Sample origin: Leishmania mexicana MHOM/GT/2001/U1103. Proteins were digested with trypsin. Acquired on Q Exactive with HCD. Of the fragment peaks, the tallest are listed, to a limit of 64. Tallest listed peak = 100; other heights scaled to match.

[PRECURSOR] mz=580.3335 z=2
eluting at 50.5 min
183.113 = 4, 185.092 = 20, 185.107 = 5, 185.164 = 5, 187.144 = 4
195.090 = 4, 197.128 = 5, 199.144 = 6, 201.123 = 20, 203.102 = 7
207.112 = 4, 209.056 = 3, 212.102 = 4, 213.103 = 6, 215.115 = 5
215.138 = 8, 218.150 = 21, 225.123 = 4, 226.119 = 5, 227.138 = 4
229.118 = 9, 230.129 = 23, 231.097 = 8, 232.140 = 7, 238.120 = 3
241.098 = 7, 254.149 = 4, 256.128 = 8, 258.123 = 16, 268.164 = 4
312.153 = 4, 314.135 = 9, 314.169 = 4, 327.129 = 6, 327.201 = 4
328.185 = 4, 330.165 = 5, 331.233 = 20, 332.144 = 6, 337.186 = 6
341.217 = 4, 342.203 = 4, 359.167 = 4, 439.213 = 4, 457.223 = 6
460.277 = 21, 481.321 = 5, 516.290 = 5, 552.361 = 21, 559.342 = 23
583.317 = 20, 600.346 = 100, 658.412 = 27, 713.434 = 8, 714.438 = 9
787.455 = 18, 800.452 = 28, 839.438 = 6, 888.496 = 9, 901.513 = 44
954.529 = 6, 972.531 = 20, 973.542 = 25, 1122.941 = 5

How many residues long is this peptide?
11 residues in total.

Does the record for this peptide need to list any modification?
Nope.

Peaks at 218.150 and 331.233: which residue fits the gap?
The observed gap, 113.083, agrees with the residue mass of leucine or isoleucine (L/I), 113.084.

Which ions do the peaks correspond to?
218.150 [y2]; 331.233 [y3]; 460.277 [y4]; 559.342 [y5]; 658.412 [y6]; 787.455 [y7]; 888.496 [y8]; 201.123 [y2-NH3]; 972.531 [y9-NH3]; 254.149 [b3-H2O]; 312.153 [internal-TEV-H2O]; 314.135 [internal-TTE-H2O]; 314.169 [internal-ELA]; 328.185 [internal-EVV]; 330.165 [internal-TEV]; 332.144 [internal-TTE]; 342.203 [internal-VEL]

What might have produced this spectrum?
GLTTEVVELAK, probability 99%

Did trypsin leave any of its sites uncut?
None.

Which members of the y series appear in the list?
y2, y3, y4, y5, y6, y7 and y8.

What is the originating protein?
DUF1736 domain-containing protein (LMXM_20_0150, E9AUF5), residues 546 to 556.